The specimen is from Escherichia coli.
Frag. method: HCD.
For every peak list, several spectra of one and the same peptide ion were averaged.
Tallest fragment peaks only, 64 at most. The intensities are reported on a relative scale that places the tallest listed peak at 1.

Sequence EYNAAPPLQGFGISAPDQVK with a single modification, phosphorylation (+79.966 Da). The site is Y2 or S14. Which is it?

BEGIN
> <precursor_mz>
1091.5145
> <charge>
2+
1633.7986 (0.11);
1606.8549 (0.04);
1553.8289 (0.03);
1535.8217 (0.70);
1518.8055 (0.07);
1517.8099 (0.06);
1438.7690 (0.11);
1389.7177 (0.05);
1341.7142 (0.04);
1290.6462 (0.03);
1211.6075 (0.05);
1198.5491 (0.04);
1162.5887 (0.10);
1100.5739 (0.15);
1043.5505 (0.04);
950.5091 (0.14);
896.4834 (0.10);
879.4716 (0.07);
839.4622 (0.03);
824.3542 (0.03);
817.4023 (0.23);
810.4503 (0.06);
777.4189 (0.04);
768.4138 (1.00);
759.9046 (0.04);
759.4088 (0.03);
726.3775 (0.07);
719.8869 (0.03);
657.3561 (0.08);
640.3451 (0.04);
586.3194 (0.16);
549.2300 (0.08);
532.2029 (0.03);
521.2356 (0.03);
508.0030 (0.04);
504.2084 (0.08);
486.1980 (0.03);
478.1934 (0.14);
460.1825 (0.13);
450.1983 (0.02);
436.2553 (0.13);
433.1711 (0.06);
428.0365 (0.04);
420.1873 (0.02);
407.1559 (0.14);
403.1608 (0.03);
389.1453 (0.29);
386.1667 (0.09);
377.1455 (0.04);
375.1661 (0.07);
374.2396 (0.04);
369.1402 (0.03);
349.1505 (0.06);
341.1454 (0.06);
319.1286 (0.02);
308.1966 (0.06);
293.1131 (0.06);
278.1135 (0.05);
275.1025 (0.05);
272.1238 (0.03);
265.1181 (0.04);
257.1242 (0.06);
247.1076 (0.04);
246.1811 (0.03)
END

Agreement with b3 at 407.1559, b4 at 478.1934 and y15 2+ at 817.4023 is found for S14 but not for Y2. Site assignment: S14 (EYNAAPPLQGFGIS(ph)APDQVK).

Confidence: firm, 99%
Fragment matches:
y2 246.18
y3 374.24
y5 586.32
y6 657.36
y7 824.35
y11 1198.55
y15 1633.80
y15 2+ 817.40
b2 293.11
b3 407.16
b4 478.19
b5 549.23
y7-H3PO4 726.38
y8-H3PO4 839.46
y9-H3PO4 896.48
y10-H3PO4 1043.55
y11-H3PO4 1100.57
y13-H3PO4 1341.71
y14-H3PO4 1438.77
y14-H3PO4 2+ 719.89
y15-H3PO4 1535.82
y15-H3PO4 2+ 768.41
y16-H3PO4 1606.85
b2-H2O 275.10
b3-H2O 389.15
b4-H2O 460.18
b5-NH3 532.20
a2 265.12
a4 450.20
a5 521.24
internal-NAA 257.12
internal-YN 278.11
internal-PPL 308.20
internal-PDQ 341.15
internal-YNA 349.15
internal-YNAA 420.19
internal-PPLQ 436.26
internal-PPLQGF 640.35